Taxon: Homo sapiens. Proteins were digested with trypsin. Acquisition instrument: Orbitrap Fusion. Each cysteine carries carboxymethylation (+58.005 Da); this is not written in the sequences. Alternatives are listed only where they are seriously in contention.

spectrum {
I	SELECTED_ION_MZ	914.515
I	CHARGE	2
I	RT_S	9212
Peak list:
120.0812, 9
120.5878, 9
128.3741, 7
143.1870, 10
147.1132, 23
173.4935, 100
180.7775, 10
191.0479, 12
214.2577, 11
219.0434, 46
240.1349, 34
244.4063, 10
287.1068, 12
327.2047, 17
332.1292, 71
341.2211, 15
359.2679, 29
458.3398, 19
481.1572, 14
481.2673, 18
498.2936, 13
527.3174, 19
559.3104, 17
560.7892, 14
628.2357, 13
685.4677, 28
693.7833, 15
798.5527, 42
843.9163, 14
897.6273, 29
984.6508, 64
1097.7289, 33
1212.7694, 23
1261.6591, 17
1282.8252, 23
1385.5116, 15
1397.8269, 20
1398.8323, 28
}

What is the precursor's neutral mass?
Applying (m/z − 1.00728) × 2 yields 1827.015 Da.

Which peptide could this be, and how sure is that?
1. GCIVDANLSVLNLVIVK, near certain

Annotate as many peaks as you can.
y1	147.11
a2	191.05
b2	219.04
internal VLN	327.20
b3	332.13
internal LNL	341.22
y3	359.27
y4	458.34
y6	685.47
y7	798.55
y8	897.63
y9	984.65
y10	1097.73
y12	1282.83
y13	1397.83
y13 M+1	1398.83

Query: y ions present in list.
y1, y3, y4, y6, y7, y8, y9, y10, y12 and y13.

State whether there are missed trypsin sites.
It has none.